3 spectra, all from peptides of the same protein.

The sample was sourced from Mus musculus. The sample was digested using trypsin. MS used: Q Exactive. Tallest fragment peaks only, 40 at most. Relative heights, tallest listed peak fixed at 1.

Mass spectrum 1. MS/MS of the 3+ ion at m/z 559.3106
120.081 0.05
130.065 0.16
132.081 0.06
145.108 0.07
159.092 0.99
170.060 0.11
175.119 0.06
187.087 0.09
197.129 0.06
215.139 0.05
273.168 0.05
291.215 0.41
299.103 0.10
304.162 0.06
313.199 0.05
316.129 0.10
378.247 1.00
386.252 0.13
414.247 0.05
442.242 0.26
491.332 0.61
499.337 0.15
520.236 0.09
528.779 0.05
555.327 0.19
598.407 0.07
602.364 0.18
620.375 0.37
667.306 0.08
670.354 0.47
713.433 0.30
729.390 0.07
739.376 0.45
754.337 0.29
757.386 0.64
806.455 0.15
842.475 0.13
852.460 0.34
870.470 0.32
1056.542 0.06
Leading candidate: (+144.10)-PAEIDSLWEISK(+144.10)
Confidence: 99%
Assignments:
- tag ion, 145.108
- immonium W, 159.092
- y1+, 291.215
- b2+, 313.199
- WE internal, 316.129
- y2+, 378.247
- a3+, 414.247
- b3+, 442.242
- y3+, 491.332
- b4+, 555.327
- y4-H2O+, 602.364
- y4+, 620.375
- b5+, 670.354
- a6+, 729.390
- b6-H2O+, 739.376
- b6+, 757.386
- y5+, 806.455
- a7+, 842.475
- b7-H2O+, 852.460
- b7+, 870.470
- b8+, 1056.542

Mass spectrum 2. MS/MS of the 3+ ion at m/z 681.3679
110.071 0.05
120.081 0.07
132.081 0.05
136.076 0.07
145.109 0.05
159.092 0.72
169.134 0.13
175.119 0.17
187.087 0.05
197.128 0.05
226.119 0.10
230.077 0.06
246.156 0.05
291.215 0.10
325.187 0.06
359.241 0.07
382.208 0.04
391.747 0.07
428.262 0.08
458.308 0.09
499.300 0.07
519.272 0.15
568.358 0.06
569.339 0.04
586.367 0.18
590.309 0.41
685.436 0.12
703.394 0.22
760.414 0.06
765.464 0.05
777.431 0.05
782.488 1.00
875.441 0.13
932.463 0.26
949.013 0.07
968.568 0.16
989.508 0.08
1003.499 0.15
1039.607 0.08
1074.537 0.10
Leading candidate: (+144.10)-TIC(+57.02)ALGDGAAWPVQGLIR
Confidence: 99%
Assignments:
- tag ion, 145.109
- immonium W, 159.092
- PV-CO internal, 169.134
- y1+, 175.119
- PV internal, 197.128
- GDG internal, 230.077
- b1+, 246.156
- PVQ internal, 325.187
- b2+, 359.241
- PVQG internal, 382.208
- y7++, 391.747
- y4+, 458.308
- b3+, 519.272
- y5-NH3+, 569.339
- y5+, 586.367
- b4+, 590.309
- y6+, 685.436
- b5+, 703.394
- b6+, 760.414
- y7-NH3+, 765.464
- y7+, 782.488
- b7+, 875.441
- b8+, 932.463
- y8+, 968.568
- b9+, 1003.499
- y9+, 1039.607
- b10+, 1074.537

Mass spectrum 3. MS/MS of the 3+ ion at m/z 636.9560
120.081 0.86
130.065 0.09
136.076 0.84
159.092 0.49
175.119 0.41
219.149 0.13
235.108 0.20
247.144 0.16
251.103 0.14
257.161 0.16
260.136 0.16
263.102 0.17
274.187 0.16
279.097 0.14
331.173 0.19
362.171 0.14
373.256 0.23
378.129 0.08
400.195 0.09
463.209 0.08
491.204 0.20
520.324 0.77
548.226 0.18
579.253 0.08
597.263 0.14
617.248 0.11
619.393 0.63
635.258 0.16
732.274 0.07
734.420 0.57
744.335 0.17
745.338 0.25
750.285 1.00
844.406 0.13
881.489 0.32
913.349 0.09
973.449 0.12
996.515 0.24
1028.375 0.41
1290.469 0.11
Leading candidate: (+144.10)-N(+0.98)AC(+57.02)GSDYDFDVFVVR
Confidence: 99%
Assignments:
- immonium F, 120.081
- immonium Y, 136.076
- y1+, 175.119
- VF-CO internal, 219.149
- DF-CO internal, 235.108
- VF internal, 247.144
- DY-CO internal, 251.103
- y2-NH3+, 257.161
- b1+, 260.136
- DF internal, 263.102
- y2+, 274.187
- DY internal, 279.097
- b2+, 331.173
- FDV internal, 362.171
- y3+, 373.256
- DFD internal, 378.129
- a3+, 463.209
- b3+, 491.204
- y4+, 520.324
- b4+, 548.226
- b5-H2O+, 617.248
- y5+, 619.393
- b5+, 635.258
- b6-H2O+, 732.274
- y6+, 734.420
- b6+, 750.285
- y7+, 881.489
- b7+, 913.349
- y8+, 996.515
- b8+, 1028.375
- b10+, 1290.469

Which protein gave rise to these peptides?
NADH dehydrogenase [ubiquinone] flavoprotein 1, mitochondrial (Ndufv1, Q91YT0).

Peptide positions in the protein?
NACGSDYDFDVFVVR (185-199), PAEIDSLWEISK (406-417), TICALGDGAAWPVQGLIR (423-440).

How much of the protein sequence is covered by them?
In residues: 45 of 464, or 10%.